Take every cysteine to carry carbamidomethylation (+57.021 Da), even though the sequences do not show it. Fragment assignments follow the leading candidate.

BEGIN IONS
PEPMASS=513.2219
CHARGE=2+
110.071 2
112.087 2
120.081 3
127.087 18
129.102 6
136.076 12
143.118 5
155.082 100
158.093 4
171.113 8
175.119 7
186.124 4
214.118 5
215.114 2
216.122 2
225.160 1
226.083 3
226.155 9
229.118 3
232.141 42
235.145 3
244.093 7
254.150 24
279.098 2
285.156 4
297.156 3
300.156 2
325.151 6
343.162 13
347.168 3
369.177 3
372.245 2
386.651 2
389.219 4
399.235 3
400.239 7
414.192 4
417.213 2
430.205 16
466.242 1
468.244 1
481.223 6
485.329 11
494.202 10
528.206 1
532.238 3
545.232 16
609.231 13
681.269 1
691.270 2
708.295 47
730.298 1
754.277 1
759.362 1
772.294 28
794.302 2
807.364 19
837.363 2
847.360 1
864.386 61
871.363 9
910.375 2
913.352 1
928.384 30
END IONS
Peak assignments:
175.119,y1 +R
232.141,y2 +G
347.168,y3 +D
494.202,y4 +M[Oxidation]
609.231,y5 +D
772.294,y6 +Y
386.651,y6(2+)
871.363,y7 +V
928.384,y8 +G
155.082,b2 +PG
254.150,b3 +V
417.213,b4 +Y
532.238,b5 +D
794.302,b7 +M[Oxidation]D
158.093,y1-17
215.114,y2-17
430.205,y4-64
545.232,y5-64
708.295,y6-64
754.277,y6-18
807.364,y7-64
864.386,y8-64
910.375,y8-18
127.087,a2
226.155,a3
389.219,a4
481.223,p-64(2+)
279.098,int YD
112.087,imm(R-17)
136.076,imm(Y)
Best candidate: PGVYDM[Oxidation]DGR
Chance of being right: 0.99
Mods: oxidation on M6
Explained intensity: 80%
Backbone bonds with an ion: 8 of 8
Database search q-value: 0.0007
Measured neutral mass: 1024.429 Da

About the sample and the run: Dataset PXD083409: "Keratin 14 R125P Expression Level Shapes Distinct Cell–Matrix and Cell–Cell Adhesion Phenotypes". Species of origin: Homo sapiens. The sample: material: integrin adhesion complexes from keratinocytes; time: 72 h culture; extract: DTBP-crosslinked integrin adhesion complex isolation, in-gel trypsin digestion. Enzyme used for proteolysis: trypsin. For these measurements the instrument was Q Exactive HF.